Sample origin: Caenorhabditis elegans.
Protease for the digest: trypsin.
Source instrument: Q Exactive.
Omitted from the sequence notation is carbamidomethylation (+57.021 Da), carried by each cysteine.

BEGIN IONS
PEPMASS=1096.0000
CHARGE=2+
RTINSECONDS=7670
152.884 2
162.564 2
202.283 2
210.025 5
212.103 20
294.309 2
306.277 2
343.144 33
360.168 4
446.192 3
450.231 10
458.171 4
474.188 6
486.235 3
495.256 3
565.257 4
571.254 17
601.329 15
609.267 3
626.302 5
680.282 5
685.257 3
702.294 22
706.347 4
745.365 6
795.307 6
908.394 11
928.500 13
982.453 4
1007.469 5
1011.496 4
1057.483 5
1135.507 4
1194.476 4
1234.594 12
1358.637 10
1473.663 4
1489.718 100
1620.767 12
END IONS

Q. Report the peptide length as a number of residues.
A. Residue count: 20.

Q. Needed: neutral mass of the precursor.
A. 2189.985 Da [(m/z − 1.00728) × 2].

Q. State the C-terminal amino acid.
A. R, that is, arginine.

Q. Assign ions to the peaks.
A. internal-PN (212.103) | internal-PNM (343.144) | y4 (450.231) | internal-DPNM (458.171) | y5 (565.257) | b5 (571.254) | y6 (680.282) | b6-NH3 (685.257) | b6 (702.294) | y14++ (745.365) | y7 (795.307) | y8 (908.394) | y9 (1007.469) | y10 (1135.507) | y11 (1234.594) | y14 (1489.718) | y15 (1620.767)

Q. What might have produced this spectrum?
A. LDPNMMPSAVQVIDDDSSTR [confident, 99%]

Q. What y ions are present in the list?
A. y4, y5, y6, y7, y8, y9, y10, y11, y14 and y15.

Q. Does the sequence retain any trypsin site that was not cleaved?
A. No.

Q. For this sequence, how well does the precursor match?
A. The error is -3.6 ppm relative to the theoretical m/z of 1096.0039.

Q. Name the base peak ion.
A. The ion y14 accounts for m/z 1489.718: the last 14 residues (PSAVQVIDDDSSTR), charge 1+.